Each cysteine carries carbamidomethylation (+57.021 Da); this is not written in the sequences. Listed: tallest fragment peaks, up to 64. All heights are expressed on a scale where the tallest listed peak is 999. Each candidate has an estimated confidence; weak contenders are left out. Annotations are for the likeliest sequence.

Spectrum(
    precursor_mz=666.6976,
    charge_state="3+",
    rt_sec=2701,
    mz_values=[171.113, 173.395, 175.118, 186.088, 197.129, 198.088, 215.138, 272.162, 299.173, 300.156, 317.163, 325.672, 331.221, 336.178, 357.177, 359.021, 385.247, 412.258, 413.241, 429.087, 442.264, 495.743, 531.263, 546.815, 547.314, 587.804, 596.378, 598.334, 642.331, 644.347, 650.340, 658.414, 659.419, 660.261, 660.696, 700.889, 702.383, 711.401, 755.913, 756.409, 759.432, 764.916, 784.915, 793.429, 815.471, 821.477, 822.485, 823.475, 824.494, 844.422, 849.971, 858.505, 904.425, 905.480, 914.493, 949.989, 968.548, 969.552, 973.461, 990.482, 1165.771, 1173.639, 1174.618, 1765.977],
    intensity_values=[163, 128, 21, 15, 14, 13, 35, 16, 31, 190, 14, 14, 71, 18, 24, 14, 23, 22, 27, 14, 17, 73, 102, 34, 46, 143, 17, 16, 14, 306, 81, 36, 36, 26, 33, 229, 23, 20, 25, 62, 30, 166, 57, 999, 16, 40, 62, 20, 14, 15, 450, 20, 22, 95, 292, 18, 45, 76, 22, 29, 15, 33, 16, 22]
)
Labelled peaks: [(171.113, "b2"), (175.118, "y1"), (186.088, "int(GQ)"), (272.162, "a3"), (299.173, "int(IGQ)"), (300.156, "b3"), (317.163, "y5-17(2+)"), (325.672, "y5(2+)"), (331.221, "y2"), (385.247, "a4"), (412.258, "int(IGQI)"), (413.241, "b4"), (495.743, "y8(2+)"), (531.263, "y9(2+)"), (587.804, "y10(2+)"), (644.347, "y11(2+)"), (650.340, "y5"), (660.261, "int(PQDFGD)"), (660.696, "parent-18(3+)"), (700.889, "y12(2+)"), (711.401, "b7"), (755.913, "y13-18(2+)"), (756.409, "y13-17(2+)"), (764.916, "y13(2+)"), (784.915, "y14-17(2+)"), (793.429, "y14(2+)"), (824.494, "b8"), (849.971, "y15(2+)"), (905.480, "y16-18(2+)"), (914.493, "y16(2+)"), (973.461, "y8-17"), (990.482, "y8")]
Suggested sequence: GLEIGQILLAPQDFGDRR
Confidence in the match: 0.99
Modifications: none
Precursor error: +0.8 ppm
Share of listed intensity explained: 80%
Backbone bonds with an ion: 12 of 17
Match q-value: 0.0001
Protein match: Glutamate 5-kinase (proB, A0A0D8FYY1)
Organism: Ferrimicrobium acidiphilum
Neutral mass: 1997.071 Da
Residues whose order the peaks leave open: G1-L2, P11-D13, F14-D16

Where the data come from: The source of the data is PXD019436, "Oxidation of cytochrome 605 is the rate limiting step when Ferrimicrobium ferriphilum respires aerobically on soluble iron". Species sampled: Ferrimicrobium acidiphilum DSM 19497. Conditions of this sample: run type: fraction series; strain: DSM 19497; material: cells; fraction: basic reverse phase fraction 02. Cleaved with trypsin. MS2 spectra: HCD, acquired on Orbitrap Fusion.